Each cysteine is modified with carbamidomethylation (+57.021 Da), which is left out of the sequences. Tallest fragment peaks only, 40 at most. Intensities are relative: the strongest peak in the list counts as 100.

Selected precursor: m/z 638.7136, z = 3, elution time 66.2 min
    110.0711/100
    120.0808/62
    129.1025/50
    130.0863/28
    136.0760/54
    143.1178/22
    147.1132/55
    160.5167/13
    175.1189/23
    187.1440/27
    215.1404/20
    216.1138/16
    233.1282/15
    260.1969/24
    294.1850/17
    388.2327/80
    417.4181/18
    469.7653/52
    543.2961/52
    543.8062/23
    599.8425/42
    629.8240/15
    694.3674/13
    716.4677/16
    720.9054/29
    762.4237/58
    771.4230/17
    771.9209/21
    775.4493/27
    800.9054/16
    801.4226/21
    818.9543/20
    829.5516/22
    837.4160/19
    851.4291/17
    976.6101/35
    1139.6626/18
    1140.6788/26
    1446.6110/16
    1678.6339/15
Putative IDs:
#1 RPVTALHYFLLETLIK 99%
Mods: none
Elemental formula: C92H148N22O22
Error: +2.7 ppm
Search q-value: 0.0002
Ions assigned: {"y1 +K": 147.1132, "y2 +I": 260.1969, "y3 2+ +L": 187.1440, "y7": 829.5516, "y8 +F": 976.6101, "y9 +Y": 1139.6626, "b7": 775.4493, "b7 2+": 388.2327, "b8 2+ +Y": 469.7653, "b9 2+ +F": 543.2961, "b10 2+ +L": 599.8425, "b12 2+ +LE": 720.9054, "b13 2+ +T": 771.4230, "y1-H2O": 129.1025, "y1-NH3": 130.0863, "b13-H2O 2+": 762.4237, "b14-H2O 2+": 818.9543, "internal-TL": 215.1404, "H immonium": 110.0711, "F immonium": 120.0808, "Y immonium": 136.0760, "b13 2+ 13C": 771.9209}

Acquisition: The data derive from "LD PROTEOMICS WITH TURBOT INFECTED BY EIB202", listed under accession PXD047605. The sample under study is from Scophthalmus maximus. Conditions of this sample: material: liver lipid droplets; time: 48 hours post-injection; treatment: PBS injection (control). The proteins were cleaved with trypsin. The spectra come from Q Exactive HF, and fragmentation was by HCD.